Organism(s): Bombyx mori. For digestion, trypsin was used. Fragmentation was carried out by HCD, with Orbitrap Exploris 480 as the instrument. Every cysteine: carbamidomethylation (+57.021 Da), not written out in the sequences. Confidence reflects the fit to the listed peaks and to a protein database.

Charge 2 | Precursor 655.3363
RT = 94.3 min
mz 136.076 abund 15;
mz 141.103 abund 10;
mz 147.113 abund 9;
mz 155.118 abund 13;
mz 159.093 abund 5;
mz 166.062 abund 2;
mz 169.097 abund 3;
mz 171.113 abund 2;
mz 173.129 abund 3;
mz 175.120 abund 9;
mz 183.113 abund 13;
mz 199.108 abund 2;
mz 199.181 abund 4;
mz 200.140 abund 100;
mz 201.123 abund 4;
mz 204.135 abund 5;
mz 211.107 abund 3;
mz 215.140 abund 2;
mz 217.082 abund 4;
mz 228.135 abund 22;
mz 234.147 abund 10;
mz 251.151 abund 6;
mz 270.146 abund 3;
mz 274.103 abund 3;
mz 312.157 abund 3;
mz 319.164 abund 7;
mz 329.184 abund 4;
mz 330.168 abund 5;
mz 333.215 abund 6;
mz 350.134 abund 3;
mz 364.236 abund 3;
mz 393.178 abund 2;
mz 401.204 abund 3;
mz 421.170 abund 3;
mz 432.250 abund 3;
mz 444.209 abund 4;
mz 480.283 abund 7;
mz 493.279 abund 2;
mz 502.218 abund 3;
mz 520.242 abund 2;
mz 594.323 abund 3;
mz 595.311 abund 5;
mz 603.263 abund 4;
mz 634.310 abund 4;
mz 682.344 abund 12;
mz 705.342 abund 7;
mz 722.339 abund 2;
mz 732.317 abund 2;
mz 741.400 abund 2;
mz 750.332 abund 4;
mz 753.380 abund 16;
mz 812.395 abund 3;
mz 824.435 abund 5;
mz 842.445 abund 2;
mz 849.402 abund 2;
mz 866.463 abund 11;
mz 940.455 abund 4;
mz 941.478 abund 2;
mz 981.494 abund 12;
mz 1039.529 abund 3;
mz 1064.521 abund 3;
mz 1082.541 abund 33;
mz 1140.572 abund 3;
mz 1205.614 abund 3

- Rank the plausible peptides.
  NITDLASDFVSK
Confidence in the match: very strong, 99%

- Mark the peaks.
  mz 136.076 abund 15 ?;
mz 141.103 abund 10 ?;
mz 147.113 abund 9 y1;
mz 155.118 abund 13 ?;
mz 159.093 abund 5 ?;
mz 166.062 abund 2 ?;
mz 169.097 abund 3 ?;
mz 171.113 abund 2 ?;
mz 173.129 abund 3 ?;
mz 175.120 abund 9 ?;
mz 183.113 abund 13 ?;
mz 199.108 abund 2 ?;
mz 199.181 abund 4 ?;
mz 200.140 abund 100 a2;
mz 201.123 abund 4 ?;
mz 204.135 abund 5 ?;
mz 211.107 abund 3 b2-NH3;
mz 215.140 abund 2 internal IT;
mz 217.082 abund 4 internal TD;
mz 228.135 abund 22 b2;
mz 234.147 abund 10 y2;
mz 251.151 abund 6 ?;
mz 270.146 abund 3 ?;
mz 274.103 abund 3 internal ASD;
mz 312.157 abund 3 b3-NH3;
mz 319.164 abund 7 ?;
mz 329.184 abund 4 b3;
mz 330.168 abund 5 internal ITD;
mz 333.215 abund 6 y3;
mz 350.134 abund 3 internal SDF;
mz 364.236 abund 3 ?;
mz 393.178 abund 2 ?;
mz 401.204 abund 3 internal TDLA;
mz 421.170 abund 3 ?;
mz 432.250 abund 3 ?;
mz 444.209 abund 4 b4;
mz 480.283 abund 7 y4;
mz 493.279 abund 2 ?;
mz 502.218 abund 3 ?;
mz 520.242 abund 2 ?;
mz 594.323 abund 3 ?;
mz 595.311 abund 5 y5;
mz 603.263 abund 4 ?;
mz 634.310 abund 4 ?;
mz 682.344 abund 12 y6;
mz 705.342 abund 7 ?;
mz 722.339 abund 2 ?;
mz 732.317 abund 2 ?;
mz 741.400 abund 2 ?;
mz 750.332 abund 4 ?;
mz 753.380 abund 16 y7;
mz 812.395 abund 3 ?;
mz 824.435 abund 5 ?;
mz 842.445 abund 2 ?;
mz 849.402 abund 2 ?;
mz 866.463 abund 11 y8;
mz 940.455 abund 4 ?;
mz 941.478 abund 2 ?;
mz 981.494 abund 12 y9;
mz 1039.529 abund 3 ?;
mz 1064.521 abund 3 y10-H2O;
mz 1082.541 abund 33 y10;
mz 1140.572 abund 3 ?;
mz 1205.614 abund 3 ?

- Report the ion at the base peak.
  The m/z 200.140 peak is a2, meaning the first 2 residues (NI), charge 1+, minus CO.

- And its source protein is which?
  SCP domain-containing protein (778478, A0A8R2GC33), residues 216 to 227.

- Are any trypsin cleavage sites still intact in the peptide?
  Zero missed sites.

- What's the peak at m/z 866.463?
  The peak at m/z 866.463 belongs to y8, i.e. the last 8 residues (LASDFVSK), charge 1+.